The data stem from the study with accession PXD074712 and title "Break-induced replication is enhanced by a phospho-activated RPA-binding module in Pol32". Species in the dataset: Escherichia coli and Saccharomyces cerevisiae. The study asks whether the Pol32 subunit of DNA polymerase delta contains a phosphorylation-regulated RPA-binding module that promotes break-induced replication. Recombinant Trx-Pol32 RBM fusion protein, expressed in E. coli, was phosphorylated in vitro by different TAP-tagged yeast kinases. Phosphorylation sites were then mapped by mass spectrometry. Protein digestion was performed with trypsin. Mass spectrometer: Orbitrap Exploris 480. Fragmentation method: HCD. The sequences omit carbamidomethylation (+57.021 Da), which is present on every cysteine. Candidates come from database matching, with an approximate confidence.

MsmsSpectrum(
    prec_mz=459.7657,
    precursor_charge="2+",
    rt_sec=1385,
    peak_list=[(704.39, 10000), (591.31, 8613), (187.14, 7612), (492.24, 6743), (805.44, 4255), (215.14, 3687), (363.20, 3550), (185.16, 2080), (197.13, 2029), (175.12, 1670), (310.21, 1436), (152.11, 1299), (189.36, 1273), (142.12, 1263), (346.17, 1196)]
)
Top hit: LTIVESTR, probability 99%
Elemental formula: C39H71N11O14
Calculated mass: 917.5182 Da
Precursor error: -1.5 ppm
Matched intensity: 90%
Cleavages seen: 6 of 7
Taxon: Escherichia coli
Measured neutral mass: 917.517 Da
Residues the ladder does not order: S6-T7
Marked peaks: {"175.12": "y1", "187.14": "a2", "197.13": "b2-H2O", "215.14": "b2", "310.21": "b3-H2O", "346.17": "y3-NH3", "363.20": "y3", "492.24": "y4", "591.31": "y5", "704.39": "y6", "805.44": "y7"}